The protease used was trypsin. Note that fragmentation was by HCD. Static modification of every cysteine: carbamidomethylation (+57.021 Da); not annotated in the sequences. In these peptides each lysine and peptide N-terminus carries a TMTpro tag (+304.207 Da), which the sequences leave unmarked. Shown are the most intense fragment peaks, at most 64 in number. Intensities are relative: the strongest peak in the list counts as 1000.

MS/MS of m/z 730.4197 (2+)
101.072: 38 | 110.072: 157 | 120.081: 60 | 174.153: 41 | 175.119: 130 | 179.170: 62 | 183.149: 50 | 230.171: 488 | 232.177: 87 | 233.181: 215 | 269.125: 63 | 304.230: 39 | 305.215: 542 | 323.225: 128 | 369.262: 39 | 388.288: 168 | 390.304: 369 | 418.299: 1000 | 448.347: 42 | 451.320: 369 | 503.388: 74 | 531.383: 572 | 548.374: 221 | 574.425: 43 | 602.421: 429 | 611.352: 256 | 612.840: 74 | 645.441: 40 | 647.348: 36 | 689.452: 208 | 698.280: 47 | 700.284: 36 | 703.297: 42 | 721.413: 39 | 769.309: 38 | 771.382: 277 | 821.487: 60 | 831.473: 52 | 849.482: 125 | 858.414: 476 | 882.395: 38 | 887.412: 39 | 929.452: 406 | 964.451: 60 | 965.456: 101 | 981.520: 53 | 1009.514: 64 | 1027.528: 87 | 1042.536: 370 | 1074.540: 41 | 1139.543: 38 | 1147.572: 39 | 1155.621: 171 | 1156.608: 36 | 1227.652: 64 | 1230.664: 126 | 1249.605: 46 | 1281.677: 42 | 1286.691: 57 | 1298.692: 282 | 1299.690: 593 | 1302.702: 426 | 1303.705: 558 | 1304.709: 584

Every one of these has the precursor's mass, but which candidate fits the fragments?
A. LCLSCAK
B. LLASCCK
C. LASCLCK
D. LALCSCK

The peptide is LLASCCK (B). In terms of matched b and y ions, the counts are 4 for A, 12 for B, 6 for C and 8 for D.

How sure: 0.99
Identified fragments: 305.215 [intact tag], 390.304 [a1+], 418.299 [b1+], 451.320 [y1+], 503.388 [a2+], 531.383 [b2+], 574.425 [a3+], 602.421 [b3+], 611.352 [y2+], 689.452 [b4+], 721.413 [p-H2O++], 771.382 [y3+], 821.487 [a5+], 831.473 [b5-H2O+], 849.482 [b5+], 858.414 [y4+], 929.452 [y5+], 981.520 [a6+], 1009.514 [b6+], 1042.536 [y6+]